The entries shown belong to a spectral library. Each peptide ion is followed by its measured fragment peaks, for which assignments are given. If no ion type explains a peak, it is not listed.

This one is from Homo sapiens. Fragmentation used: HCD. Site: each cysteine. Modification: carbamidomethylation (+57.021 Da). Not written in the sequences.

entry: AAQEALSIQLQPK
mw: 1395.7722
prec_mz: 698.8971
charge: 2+
ions:
- [115.0872, 17, "a2"]
- [129.1028, 55, "y1-H2O"]
- [130.0863, 11, "y1-NH3"]
- [143.0819, 23, "b2"]
- [147.1134, 17, "y1"]
- [173.1290, 4, "internal LS-CO"]
- [200.1028, 15, "internal AQ"]
- [201.0881, 4, "internal EA"]
- [201.1237, 7, "internal LS"]
- [226.1198, 9, "internal QP"]
- [226.1551, 12, "y2-H2O"]
- [230.1134, 7, "internal QE-CO"]
- [240.0987, 9, "internal QE-H2O"]
- [242.1508, 16, "internal IQ"]
- [244.1665, 81, "y2"]
- [258.1094, 29, "internal QE"]
- [271.1407, 33, "b3"]
- [311.1351, 7, "internal AQE-H2O"]
- [311.1733, 4, "internal SIQ-H2O"]
- [314.1730, 4, "internal EAL"]
- [329.1460, 37, "internal AQE"]
- [329.1836, 19, "internal SIQ"]
- [354.2161, 18, "y3-H2O"]
- [355.1993, 24, "y3-NH3"]
- [370.2097, 10, "internal QLQ"]
- [372.2259, 16, "y3"]
- [382.1725, 4, "b4-H2O"]
- [383.1573, 12, "b4-NH3"]
- [400.1836, 25, "b4"]
- [442.2689, 14, "internal LSIQ"]
- [443.2242, 8, "a5"]
- [471.2214, 23, "b5"]
- [485.3124, 20, "y4"]
- [584.3057, 11, "b6"]
- [596.3425, 8, "y5-NH3"]
- [613.3698, 37, "y5"]
- [618.8519, 31, "y11-H2O(2+)"]
- [653.3290, 16, "b7-H2O"]
- [726.4520, 36, "y6"]
- [813.4852, 100, "y7"]
- [926.5698, 79, "y8"]
- [997.6059, 56, "y9"]
- [1108.6406, 4, "y10-H2O"]
- [1126.6476, 49, "y10"]
- [1237.6888, 8, "y11-NH3"]
Conf.: secure